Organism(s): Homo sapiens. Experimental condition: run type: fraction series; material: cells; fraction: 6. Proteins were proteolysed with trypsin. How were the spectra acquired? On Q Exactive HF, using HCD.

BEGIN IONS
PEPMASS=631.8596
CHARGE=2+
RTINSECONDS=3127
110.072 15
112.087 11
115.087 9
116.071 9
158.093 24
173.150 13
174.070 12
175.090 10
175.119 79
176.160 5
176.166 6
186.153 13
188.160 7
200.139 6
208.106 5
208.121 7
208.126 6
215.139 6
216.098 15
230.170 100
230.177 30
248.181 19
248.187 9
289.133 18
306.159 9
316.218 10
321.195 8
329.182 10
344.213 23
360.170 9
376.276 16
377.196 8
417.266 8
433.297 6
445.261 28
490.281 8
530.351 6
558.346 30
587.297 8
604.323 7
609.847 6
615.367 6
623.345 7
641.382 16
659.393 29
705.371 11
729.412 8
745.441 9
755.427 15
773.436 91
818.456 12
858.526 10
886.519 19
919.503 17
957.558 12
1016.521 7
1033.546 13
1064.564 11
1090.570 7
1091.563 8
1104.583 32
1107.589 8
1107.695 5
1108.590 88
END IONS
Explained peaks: 112.087 -> immonium R-NH3, 158.093 -> y1-NH3+, 175.119 -> y1+, 215.139 -> TL internal, 216.098 -> TN internal, 230.170 -> intact tag, 289.133 -> y2-NH3+, 306.159 -> y2+, 316.218 -> a1+, 329.182 -> LTN internal, 344.213 -> b1+, 360.170 -> y3-NH3+, 377.196 -> y3+, 417.266 -> a2+, 445.261 -> b2+, 490.281 -> y4+, 530.351 -> a3+, 558.346 -> b3+, 587.297 -> y5-NH3+, 604.323 -> y5+, 623.345 -> precursor-NH3++, 641.382 -> b4-H2O+, 659.393 -> b4+, 705.371 -> y6+, 745.441 -> a5+, 755.427 -> b5-H2O+, 773.436 -> b5+, 818.456 -> y7+, 858.526 -> a6+, 886.519 -> b6+, 919.503 -> y8+, 957.558 -> b7+
Suggested sequence: [+229.1629]-NTLTNIAMR
Certainty: 99%
Mods: a TMT 6/10/11-plex tag on the N-terminus; Chemical formula: C50[13C]4H96N15[15N]O16S; Cleavages seen: 8 of 8; Protein's organism: Homo sapiens; Order taken from the database: none